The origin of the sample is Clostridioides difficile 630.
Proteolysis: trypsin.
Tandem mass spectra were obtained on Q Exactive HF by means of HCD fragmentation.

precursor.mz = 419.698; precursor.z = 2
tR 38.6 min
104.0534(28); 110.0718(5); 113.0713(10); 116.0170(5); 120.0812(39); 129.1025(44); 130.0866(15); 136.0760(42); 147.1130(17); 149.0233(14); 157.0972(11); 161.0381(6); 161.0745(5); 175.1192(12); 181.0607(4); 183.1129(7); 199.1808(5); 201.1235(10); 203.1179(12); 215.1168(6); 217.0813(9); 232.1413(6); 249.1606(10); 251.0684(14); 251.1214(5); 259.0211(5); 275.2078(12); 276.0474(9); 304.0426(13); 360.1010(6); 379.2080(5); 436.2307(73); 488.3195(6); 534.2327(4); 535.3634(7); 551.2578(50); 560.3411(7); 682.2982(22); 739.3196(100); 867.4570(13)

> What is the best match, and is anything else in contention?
{"VGMN(deam)GFGR": 0.99}

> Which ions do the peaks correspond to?
y1 175.12 | y2 232.14 | y3 379.21 | y4 436.23 | y5 551.26 | y6 682.30 | y7 739.32 | b2 157.10 | y2-NH3 215.12 | y5-NH3 534.23 | a2 129.10 | M immonium 104.05 | F immonium 120.08